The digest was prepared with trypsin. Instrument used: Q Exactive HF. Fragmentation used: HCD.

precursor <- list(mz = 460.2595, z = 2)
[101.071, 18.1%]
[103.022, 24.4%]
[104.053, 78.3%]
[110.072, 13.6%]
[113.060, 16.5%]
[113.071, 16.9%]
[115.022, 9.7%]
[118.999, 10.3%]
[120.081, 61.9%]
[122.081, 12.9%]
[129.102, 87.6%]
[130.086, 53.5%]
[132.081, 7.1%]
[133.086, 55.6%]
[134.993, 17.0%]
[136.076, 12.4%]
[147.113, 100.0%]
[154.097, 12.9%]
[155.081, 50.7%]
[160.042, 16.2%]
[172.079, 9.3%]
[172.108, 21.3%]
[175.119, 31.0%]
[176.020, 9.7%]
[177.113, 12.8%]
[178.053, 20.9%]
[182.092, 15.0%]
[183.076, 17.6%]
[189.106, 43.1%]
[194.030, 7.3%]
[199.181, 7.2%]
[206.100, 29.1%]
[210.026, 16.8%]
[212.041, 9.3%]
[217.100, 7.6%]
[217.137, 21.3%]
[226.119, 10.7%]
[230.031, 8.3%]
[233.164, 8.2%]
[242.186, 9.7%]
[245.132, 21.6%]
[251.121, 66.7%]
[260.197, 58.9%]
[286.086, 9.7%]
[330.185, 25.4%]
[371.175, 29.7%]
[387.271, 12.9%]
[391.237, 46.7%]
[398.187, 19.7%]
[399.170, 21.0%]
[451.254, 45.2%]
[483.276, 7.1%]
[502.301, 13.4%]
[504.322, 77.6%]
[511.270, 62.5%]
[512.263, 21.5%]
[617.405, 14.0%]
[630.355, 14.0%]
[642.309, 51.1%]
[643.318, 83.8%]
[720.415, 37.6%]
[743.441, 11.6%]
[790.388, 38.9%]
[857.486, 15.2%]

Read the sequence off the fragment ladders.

Neutral mass 918.504 Da (precursor m/z 460.2595, 2+).

y series, reading in from the C-terminus, initial value water plus a proton (19.018):
y1 147.113: +128.095 = K
y2 260.197: +113.084 = L/I
y3 391.237: +131.040 = M
y4 504.322: +113.085 = L/I
y5 617.405: +113.083 = L/I
y6 720.415: +103.010 = C
How far from the last y ion to MH+? 199.10 = a gap that may be A + Q (this step gives no order)

That gives <199.10>CLLMLK; these steps do not settle the rest. Read L as L or I.

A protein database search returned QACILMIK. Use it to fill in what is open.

QA weighs 199.096, for the gap of 199.10.
Its calculated mass is 918.503 Da, and the precursor gives 918.504.

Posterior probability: 99%
Ion assignments:
| m/z | ion |
|---|---|
| 101.071 | a1 |
| 104.053 | immonium M |
| 129.102 | y1-H2O |
| 130.086 | y1-NH3 |
| 147.113 | y1 |
| 172.108 | a2 |
| 182.092 | b2-H2O |
| 183.076 | b2-NH3 |
| 189.106 | int CI-CO |
| 217.100 | int CI |
| 217.137 | int LM-CO |
| 242.186 | y2-H2O |
| 245.132 | int LM |
| 260.197 | y2 |
| 286.086 | b3-NH3 |
| 330.185 | int CIL |
| 391.237 | y3 |
| 398.187 | b4-H2O |
| 399.170 | b4-NH3 |
| 451.254 | precursor-H2O 2+ |
| 504.322 | y4 |
| 511.270 | b5-H2O |
| 617.405 | y5 |
| 642.309 | b6-H2O |
| 720.415 | y6 |